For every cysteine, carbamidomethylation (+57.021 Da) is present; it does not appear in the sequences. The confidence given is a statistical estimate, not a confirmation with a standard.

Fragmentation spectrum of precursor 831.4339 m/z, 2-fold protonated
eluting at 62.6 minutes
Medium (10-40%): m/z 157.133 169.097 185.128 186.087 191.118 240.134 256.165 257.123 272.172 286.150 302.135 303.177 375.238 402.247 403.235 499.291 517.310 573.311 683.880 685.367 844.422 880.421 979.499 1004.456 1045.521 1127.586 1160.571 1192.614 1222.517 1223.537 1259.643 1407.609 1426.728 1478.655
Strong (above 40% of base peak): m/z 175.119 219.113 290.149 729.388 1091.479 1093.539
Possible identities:
#1 FAAIVEKHDKNLYGG, 90%
Chemical formula: C76H116N20O22
Monoisotopic mass: 1660.8573 Da
Mass error: -2.4 ppm
Matched intensity: 26%
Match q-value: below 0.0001
Protein: Uncharacterized protein (SPO3325, Q5LN87)
Residues: 345-359
Taxon: Ruegeria pomeroyi
Stretches of unproven order: F1-A2, E6-L12, Y13-G15
Explained peaks:
| m/z | ion |
|---|---|
| 191.118 | a2 |
| 219.113 | b2 |
| 256.165 | internal AAI |
| 290.149 | b3 |
| 375.238 | a4 |
| 403.235 | b4 |
| 683.880 | b12²⁺ |
| 1160.571 | y10 |
| 1259.643 | y11 |
| 1426.728 | y13-NH3 |

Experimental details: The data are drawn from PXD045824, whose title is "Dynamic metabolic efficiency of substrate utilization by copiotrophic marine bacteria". Species in the dataset: Alteromonas macleodii and Ruegeria pomeroyi DSS-3. Two copiotrophic marine bacteria, Ruegeria pomeroyi DSS-3 and Alteromonas macleodii MIT1002, were grown in batch culture on glucose, acetate, or both at equal carbon equivalents. Growth, uptake, respiration and gene and protein expression were followed through the growth cycle to understand determinants of bacterial growth and carbon use efficiency. Proteomes of biological triplicates were measured by label-free LC-MS/MS. The sample: strain: DSS-3; material: cells; medium: acetate. The peptides come from proteins digested with trypsin. Mass spectrometer: Orbitrap Fusion.